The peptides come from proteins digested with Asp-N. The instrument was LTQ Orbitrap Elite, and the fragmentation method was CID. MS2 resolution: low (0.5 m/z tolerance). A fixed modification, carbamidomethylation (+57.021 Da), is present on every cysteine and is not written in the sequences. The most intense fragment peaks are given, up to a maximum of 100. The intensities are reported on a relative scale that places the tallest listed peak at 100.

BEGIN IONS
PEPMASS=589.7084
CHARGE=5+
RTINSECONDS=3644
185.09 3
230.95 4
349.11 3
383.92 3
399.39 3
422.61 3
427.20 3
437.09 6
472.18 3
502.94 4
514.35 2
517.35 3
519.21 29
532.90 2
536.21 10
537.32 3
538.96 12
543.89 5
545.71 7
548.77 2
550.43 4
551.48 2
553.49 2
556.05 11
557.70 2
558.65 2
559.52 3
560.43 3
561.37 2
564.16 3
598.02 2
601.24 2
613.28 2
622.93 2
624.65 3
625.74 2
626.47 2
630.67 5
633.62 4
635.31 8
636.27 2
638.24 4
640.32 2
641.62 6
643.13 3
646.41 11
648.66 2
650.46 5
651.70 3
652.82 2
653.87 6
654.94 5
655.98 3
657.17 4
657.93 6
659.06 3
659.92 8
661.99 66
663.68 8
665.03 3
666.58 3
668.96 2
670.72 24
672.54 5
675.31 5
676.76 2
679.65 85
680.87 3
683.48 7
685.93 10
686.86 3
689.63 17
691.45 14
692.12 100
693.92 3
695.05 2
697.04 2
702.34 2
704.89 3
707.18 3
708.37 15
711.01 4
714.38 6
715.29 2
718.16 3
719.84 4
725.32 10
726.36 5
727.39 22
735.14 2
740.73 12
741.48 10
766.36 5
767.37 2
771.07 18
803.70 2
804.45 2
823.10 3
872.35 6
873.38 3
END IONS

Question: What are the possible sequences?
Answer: DDAPRAVFPSIVGRPRHHGIMVGM(+15.99)GQK - good, 95%

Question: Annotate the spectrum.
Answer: 230.95 is b2, 519.21 is y5-NH3, 536.21 is y5, 537.32 is y5 iso1, 635.31 is y6, 636.27 is y6 iso1, 663.68 is b13^2+, 670.72 is b18^3+, 689.63 is b19^3+, 692.12 is y19^3+, 708.37 is b7-NH3, 725.32 is b7, 726.36 is b7 iso1, 727.39 is b20^3+, 741.48 is b14^2+, 766.36 is y7, 767.37 is y7 iso1, 771.07 is b21^3+, 872.35 is b8, 873.38 is b8 iso1